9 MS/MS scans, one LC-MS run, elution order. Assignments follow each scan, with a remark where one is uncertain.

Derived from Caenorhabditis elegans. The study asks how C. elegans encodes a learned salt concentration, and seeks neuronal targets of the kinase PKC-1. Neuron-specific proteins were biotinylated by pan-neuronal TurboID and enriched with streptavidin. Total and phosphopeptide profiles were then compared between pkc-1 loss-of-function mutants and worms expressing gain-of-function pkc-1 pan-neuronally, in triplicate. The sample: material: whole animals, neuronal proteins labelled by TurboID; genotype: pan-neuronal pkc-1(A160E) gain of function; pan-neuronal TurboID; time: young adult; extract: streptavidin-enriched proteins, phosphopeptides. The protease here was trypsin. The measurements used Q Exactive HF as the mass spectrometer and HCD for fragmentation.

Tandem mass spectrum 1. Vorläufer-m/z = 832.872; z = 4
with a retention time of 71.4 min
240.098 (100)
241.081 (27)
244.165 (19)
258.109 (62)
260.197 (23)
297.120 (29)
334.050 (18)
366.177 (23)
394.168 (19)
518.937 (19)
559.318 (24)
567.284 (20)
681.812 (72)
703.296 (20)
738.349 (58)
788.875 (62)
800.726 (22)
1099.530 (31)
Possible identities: {"EQGPPSTIKESSES[Phospho]SQTIDDNDSEKGGGQLK": "very weak, 10%", "EQGPPSTIKESS[Phospho]ESSQTIDDNDSEKGGGQLK": "very weak, 10%", "EQGPPSTIKES[Phospho]SESSQTIDDNDSEKGGGQLK": "very weak, 10%", "EQGPPS[Phospho]TIKESSESSQTIDDNDSEKGGGQLK": "very weak, 10%"}
Positional isomers that this scan does not fully resolve.
Annotation for the first candidate: y2 (260.197); y6 (559.318); y13^2+ (681.812); y14^2+ (738.349); y15^2+ (788.875); b2 (258.109); b2-H2O (240.098); b2-NH3 (241.081); b3-H2O (297.120); b4-H2O (394.168)

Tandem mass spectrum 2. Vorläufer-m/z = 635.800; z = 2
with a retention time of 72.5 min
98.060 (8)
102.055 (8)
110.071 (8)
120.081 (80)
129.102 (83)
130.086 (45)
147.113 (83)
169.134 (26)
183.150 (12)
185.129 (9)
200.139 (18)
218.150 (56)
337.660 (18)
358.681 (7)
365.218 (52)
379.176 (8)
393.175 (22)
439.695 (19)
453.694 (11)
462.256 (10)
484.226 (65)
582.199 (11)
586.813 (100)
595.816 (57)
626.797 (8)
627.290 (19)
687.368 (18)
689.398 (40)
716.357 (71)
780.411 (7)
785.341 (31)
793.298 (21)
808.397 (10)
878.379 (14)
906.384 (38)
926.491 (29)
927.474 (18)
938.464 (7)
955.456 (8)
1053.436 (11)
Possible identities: {"SGRNS[Phospho]PNIFAK": "strong, 90%", "S[Phospho]GRNSPNIFAK": "very weak, 10%"}
Positional isomers that this scan does not fully resolve.
Formula: C51H84N17O19P
From protein: Nuclear migration and anchoring protein unc-84 (unc-84, Q20745)
Order not fixed by the main ion series: S1-S5, P6-N7
Annotation for the first candidate: y1 (147.113); y2 (218.150); y3 (365.218); y6 (689.398); b5 (582.199); b7 (793.298); b8 (906.384); b8^2+ (453.694); y1-H2O (129.102); y1-NH3 (130.086); y2-H2O (200.139); b5-H3PO4 (484.226); b8-H3PO4 (808.397); parent-H3PO4^2+ (586.813); parent-H2O^2+ (626.797); parent-NH3^2+ (627.290); immonium F (120.081)

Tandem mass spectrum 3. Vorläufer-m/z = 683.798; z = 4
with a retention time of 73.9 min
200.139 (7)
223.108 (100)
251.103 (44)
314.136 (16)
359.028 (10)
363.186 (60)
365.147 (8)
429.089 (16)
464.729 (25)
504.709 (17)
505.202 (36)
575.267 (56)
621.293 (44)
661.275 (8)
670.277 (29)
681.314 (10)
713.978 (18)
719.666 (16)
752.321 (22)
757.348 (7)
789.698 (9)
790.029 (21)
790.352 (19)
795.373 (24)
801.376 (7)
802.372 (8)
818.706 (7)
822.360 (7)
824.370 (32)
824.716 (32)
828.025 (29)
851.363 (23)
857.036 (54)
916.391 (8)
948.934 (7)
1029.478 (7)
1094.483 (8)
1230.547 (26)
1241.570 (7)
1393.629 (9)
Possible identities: {"YSNLDDRTELGEPTDQRS[Phospho]PDSEK": "strong, 85%"}
Formula: C108H171N32O49P
From protein: Putative transporter svop-1 (svop-1, P30638)
Order not fixed by the main ion series: L4-D5, D6-E9, L10-E12, P13-S18, S21-K23
Annotation: y3 (363.186); y5 (575.267); y11^2+ (670.277); y18^3+ (713.978); y20^3+ (790.029); y21^3+ (828.025); y22^3+ (857.036); b2 (251.103); b3 (365.147); b9 (1094.483); b12 (1393.629); b19^3+ (752.321); y8-H3PO4^2+ (464.729); y8-H2O^2+ (504.709); y8-NH3^2+ (505.202); y11-H3PO4 (1241.570); y11-H3PO4^2+ (621.293); y11-H2O^2+ (661.275); a2 (223.108); PTD internal (314.136)

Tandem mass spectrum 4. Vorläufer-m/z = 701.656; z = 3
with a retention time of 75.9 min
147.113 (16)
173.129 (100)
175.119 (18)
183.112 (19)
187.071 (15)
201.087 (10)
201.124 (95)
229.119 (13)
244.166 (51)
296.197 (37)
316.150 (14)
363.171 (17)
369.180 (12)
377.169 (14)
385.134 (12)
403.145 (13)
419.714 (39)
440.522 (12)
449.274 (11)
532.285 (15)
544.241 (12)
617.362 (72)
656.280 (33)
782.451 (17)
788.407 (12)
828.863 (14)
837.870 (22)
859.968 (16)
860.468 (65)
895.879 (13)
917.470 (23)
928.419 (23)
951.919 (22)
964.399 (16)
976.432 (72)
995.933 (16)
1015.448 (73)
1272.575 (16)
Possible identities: {"ISIDAESDSGISGSS[Phospho]PASSKK": "moderate, 80%", "ISIDAESDSGISGS[Phospho]SPASSKK": "very weak, 10%"}
Positional isomers that this scan does not fully resolve.
From protein: Protein kinase domain-containing protein (dlgr-1, A0A1T5HV05)
Annotation for the first candidate: y1 (147.113); y4 (449.274); y6 (617.362); y9 (928.419); y10 (1015.448); y13 (1272.575); y17^2+ (837.870); y19^2+ (951.919); b2 (201.124); y10-H3PO4 (917.470); y17-H2O^2+ (828.863); b2-H2O (183.112); b3-H2O (296.197); a2 (173.129); DA internal (187.071); AE internal (201.087); ID internal (229.119); SID internal (316.150); DAES internal (403.145)

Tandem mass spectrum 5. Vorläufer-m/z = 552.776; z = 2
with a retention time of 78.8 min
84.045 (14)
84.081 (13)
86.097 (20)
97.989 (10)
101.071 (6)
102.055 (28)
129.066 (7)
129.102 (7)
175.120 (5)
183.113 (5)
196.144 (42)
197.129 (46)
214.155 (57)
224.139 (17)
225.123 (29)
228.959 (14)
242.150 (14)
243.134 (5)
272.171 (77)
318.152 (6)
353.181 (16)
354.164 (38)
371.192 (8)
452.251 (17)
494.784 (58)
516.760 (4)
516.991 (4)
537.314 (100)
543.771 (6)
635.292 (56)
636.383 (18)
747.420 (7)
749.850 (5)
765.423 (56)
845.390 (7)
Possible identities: {"QIEVPVS[Phospho]PR": "very strong, 99%"}
Formula: C45H78N13O17P
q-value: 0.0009
From protein: AcetylCholine Receptor (acr-20, B1Q281)
Order not fixed by the main ion series: Q1-I2, P5-S7
Annotation: y1 (175.120); y2 (272.171); y5 (635.292); y5^2+ (318.152); b2 (242.150); b3 (371.192); y5-H3PO4 (537.314); y6-H3PO4 (636.383); y7-H3PO4 (765.423); y7-H2O (845.390); b2-H2O (224.139); b2-NH3 (225.123); b3-H2O (353.181); b3-NH3 (354.164); b4-H2O (452.251); a1 (101.071); a2 (214.155); parent-H2O^2+ (543.771); VP internal (197.129); IE internal (243.134); immonium E-H2O (84.045); immonium L/I (86.097); immonium E (102.055)

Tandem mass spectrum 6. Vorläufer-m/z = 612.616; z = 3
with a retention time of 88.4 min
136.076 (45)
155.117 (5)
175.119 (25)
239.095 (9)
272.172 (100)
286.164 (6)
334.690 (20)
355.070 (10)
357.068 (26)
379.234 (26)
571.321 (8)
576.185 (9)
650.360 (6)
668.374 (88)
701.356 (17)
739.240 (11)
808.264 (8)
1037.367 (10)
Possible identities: {"HGS[Phospho]VDYSQTLPPAIDR": "moderate, 70%", "HGSVDY[Phospho]SQTLPPAIDR": "very weak, 15%"}
Positional isomers that this scan does not fully resolve.
From protein: Intersectin-1 (itsn-1, A0A0K3AS36)
Annotation for the first candidate: y1 (175.119); y5 (571.321); y5^2+ (286.164); y6 (668.374); y6^2+ (334.690); b5 (576.185); b6 (739.240); y6-H2O (650.360); b7-H2O (808.264); b9-H2O (1037.367); LPPA internal (379.234); immonium Y (136.076)

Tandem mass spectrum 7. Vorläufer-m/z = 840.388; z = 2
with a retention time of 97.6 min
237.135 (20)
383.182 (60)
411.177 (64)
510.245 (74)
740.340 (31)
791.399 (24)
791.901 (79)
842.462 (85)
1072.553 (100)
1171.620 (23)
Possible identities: {"GS[Phospho]FHVTEPIQIDEK": "weak, 60%"}
Annotation: y7 (842.462); y9 (1072.553); y10 (1171.620); b4-H3PO4 (411.177); b5-H3PO4 (510.245); b7-H3PO4 (740.340); parent-H3PO4^2+ (791.399); HV internal (237.135)

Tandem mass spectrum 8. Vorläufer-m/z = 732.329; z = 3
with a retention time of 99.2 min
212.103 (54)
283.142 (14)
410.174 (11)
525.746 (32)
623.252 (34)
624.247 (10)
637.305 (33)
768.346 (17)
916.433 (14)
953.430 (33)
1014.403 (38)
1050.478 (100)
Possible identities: {"AGSGHSGS[Phospho]PITIPNAMSNNFR": "moderate, 70%", "AGSGHS[Phospho]GSPITIPNAMSNNFR": "very weak, 15%"}
Positional isomers that this scan does not fully resolve.
From protein: Helix-loop-helix protein 30 (hlh-30, H2KZZ2)
Annotation for the first candidate: y5 (637.305); y6 (768.346); y8 (953.430); y9 (1050.478); y9^2+ (525.746); b5 (410.174); b8-H3PO4 (623.252); b11-H2O (1014.403); PN internal (212.103); PNA internal (283.142)

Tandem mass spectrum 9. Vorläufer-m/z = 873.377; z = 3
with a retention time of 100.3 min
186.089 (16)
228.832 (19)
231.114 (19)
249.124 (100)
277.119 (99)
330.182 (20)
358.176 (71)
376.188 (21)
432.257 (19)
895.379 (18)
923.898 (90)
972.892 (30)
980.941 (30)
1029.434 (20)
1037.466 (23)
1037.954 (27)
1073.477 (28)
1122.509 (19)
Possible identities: {"EFVANLGDETAS[Phospho]DIEEEQEREK": "weak, 60%", "EFVANLGDET[Phospho]ASDIEEEQEREK": "very weak, 25%"}
Positional isomers that this scan does not fully resolve.
From protein: WW domain-containing protein (tcer-1, Q95PX7)
Annotation for the first candidate: y3 (432.257); y16^2+ (972.892); y17^2+ (1029.434); b2 (277.119); b3 (376.188); y16-H3PO4^2+ (923.898); y18-H3PO4^2+ (1037.466); b3-H2O (358.176); a2 (249.124); AN internal (186.089)